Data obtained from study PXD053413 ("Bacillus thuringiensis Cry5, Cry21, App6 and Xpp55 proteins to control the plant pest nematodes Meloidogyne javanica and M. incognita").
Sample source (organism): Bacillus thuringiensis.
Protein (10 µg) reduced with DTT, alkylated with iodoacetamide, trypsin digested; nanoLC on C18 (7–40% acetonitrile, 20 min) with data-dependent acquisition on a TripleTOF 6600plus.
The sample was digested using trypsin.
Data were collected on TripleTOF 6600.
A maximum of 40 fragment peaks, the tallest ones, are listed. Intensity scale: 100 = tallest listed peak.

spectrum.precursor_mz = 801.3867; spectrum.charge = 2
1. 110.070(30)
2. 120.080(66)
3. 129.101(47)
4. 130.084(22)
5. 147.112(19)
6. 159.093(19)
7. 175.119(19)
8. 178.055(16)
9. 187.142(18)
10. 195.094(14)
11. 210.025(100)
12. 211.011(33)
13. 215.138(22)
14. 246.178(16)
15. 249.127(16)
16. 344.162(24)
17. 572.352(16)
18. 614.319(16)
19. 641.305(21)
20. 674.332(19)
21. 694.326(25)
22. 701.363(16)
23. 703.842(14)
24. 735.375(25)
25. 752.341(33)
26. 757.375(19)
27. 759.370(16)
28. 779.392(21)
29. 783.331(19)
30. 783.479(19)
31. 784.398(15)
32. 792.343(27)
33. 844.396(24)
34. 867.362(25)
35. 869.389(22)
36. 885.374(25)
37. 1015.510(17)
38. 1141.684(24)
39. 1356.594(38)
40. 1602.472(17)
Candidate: TLENEKEYSFDVK
Confidence: probable, 90%
Mods: none
Molecular formula: C71H108N16O26
Explained intensity: 32%
Bond coverage: 5 of 12
Protein match: Protein translocase subunit SecA (secA, A0A9X7JCN7)
Location: 243-255
Species: Bacillus thuringiensis
Precursor neutral mass: 1600.759 Da
Residues whose order the peaks leave open: T1-L2, E3-E5, K6-E7, Y8-D11
Peak identities: 120.08 imm(F) | 129.10 y1-H2O | 1356.59 b11 | 694.33 y11(2+) | 844.40 b7 | 215.14 b2 | 869.39 y7-H2O | 147.11 y1 | 187.14 a2 | 1015.51 y8 | 246.18 y2